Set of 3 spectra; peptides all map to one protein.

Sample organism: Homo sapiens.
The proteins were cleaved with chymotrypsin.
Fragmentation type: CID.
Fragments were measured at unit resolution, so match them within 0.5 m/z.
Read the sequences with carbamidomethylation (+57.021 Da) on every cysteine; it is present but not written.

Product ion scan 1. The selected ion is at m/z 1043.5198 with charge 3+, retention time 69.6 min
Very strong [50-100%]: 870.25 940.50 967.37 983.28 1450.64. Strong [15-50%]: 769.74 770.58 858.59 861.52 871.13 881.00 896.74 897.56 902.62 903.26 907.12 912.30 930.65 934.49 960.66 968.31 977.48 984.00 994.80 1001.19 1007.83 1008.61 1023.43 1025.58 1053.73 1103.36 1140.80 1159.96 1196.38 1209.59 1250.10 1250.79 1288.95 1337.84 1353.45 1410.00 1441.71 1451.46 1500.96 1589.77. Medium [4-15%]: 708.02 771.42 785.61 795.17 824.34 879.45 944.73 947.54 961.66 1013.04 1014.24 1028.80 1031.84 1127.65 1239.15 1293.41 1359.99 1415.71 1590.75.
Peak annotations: 1023.43 y9, 1209.59 y11 +AD, 940.50 y17^2, 1025.58 y19^2 +IG, 1250.10 y24^2, 1450.64 y28^2, 967.37 y28^3, 1500.96 y29^2 +T, 903.26 b18^2, 960.66 b19^2 +D, 1053.73 b21^2 +AD, 1103.36 b22^2 +V, 1196.38 b24^2 +GE, 1288.95 b26^2 +NA, 1353.45 b27^2 +E, 1410.00 b28^2 +I, 983.28 b29^3 +E, 824.34 b8 or b16^2
What it could be:
1. KTPESSPPGTPIGRIKASDADVGENAEIEY, almost certain

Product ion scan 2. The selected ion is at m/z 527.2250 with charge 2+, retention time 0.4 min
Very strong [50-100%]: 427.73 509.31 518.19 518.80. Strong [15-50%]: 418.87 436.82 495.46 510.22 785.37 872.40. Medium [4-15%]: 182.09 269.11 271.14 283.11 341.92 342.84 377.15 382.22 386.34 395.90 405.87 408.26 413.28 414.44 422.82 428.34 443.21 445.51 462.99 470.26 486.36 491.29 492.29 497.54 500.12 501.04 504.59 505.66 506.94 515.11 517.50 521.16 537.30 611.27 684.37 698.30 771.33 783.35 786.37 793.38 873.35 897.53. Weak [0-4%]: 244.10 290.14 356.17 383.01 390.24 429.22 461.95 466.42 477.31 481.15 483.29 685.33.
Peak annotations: 182.09 y1 +Y, 283.11 y2 +T, 783.35 y6, 271.14 b2 +NR, 408.26 b3 +H, 537.30 b4 +E, 269.11 b4^2, 684.37 b5 +M[+15.9949], 342.84 b5^2, 771.33 b6 +S, 872.40 b7 +T, 436.82 b7^2, 390.24 b3-H2O, 518.19 precursor-H2O^2, 685.33 b5 iso1, 873.35 b7 iso1
What it could be:
1. NRHEM[+15.9949]STY, almost certain

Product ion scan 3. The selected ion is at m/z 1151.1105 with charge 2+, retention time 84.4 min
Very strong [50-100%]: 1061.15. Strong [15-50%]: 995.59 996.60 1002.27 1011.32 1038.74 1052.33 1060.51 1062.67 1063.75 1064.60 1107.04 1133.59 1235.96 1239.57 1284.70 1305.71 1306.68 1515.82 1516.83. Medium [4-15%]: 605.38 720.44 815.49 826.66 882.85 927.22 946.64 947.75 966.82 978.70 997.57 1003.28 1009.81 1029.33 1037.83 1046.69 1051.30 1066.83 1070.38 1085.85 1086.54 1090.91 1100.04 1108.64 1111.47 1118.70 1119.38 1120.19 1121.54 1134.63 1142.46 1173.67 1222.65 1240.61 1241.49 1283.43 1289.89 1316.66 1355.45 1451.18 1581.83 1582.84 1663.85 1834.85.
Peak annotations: 996.60 y8, 1239.57 y10 +NE, 1581.83 y13 +IND, 605.38 b5, 720.44 b6 +D, 1062.67 b9 +IND, 1305.71 b11 +NE, 1515.82 b13 +PI, 1060.51 b18^2, 1222.65 y10-NH3, 815.49 b7-H2O, 997.57 y8 iso1, 1240.61 y10 iso1, 1306.68 b11 iso1, 1516.83 b13 iso1, 1582.84 y13 iso1
What it could be:
1. IIKIHDINDNEPIFTKEVY, almost certain

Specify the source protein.
Cadherin-6 (CDH6, P55285).

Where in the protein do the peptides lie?
IIKIHDINDNEPIFTKEVY (146-164), KTPESSPPGTPIGRIKASDADVGENAEIEY (276-305), NRHEMSTY (557-564).

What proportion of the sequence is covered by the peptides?
7% of the sequence (57 out of 790 residues).